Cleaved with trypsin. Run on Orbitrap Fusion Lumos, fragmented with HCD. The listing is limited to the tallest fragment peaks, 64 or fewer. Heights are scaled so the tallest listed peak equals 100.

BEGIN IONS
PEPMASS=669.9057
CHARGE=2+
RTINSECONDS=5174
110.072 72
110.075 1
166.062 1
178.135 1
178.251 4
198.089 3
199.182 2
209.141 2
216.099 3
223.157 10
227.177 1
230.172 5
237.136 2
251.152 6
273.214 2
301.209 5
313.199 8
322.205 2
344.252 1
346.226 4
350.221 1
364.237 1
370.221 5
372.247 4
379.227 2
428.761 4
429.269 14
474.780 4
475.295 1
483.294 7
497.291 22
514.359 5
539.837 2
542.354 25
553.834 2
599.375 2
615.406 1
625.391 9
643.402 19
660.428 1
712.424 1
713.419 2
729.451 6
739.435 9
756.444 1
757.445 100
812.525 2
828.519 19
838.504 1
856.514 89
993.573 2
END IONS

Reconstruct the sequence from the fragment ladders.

From precursor m/z 669.9057 and charge 2+, the neutral mass comes to 1337.797 Da.

From the N-terminus, the b series, with one proton (1.007) as its origin:
b1 301.209: +300.202 = A with the terminal +229.16
b2 372.247: +71.038 = A
b3 429.269: +57.022 = G
b4 542.354: +113.085 = L/I
b5 643.402: +101.048 = T
b6 757.445: +114.043 = N
b7 856.514: +99.069 = V
b8 993.573: +137.059 = H
Interval from the last b ion to the full peptide (MH+ less H2O): 327.22 = a gap, not read here

Combined: [TMT6plex]-AAGLTNVH(327.22 Da). These steps give only the mass of each gap. L = Leu or Ile.

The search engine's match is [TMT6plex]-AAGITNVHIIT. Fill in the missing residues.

- IIT: calculated 327.216, observed 327.22
The peptide's calculated mass is 1337.787 Da.

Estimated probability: 99%
Peaks accounted for: imm H 110.07, int(TN-H2O) 198.09, int(II-CO) 199.18, int(VH-CO) 209.14, int(TN) 216.10, int(HI-CO) 223.16, int(II) 227.18, cleaved tag 230.17, int(VH) 237.14, int(HI) 251.15, a1 273.21, b1 301.21, a2 344.25, int(VHI) 350.22, int(HII) 364.24, b2 372.25, b3 429.27, y4 483.29, b8^2+ 497.29, a4 514.36, b4 542.35, b9^2+ 553.83, a5 615.41, b5-H2O 625.39, b5 643.40, a6 729.45, b6-H2O 739.44, b6 757.45, a7 828.52, b7-H2O 838.50, b7 856.51, b8 993.57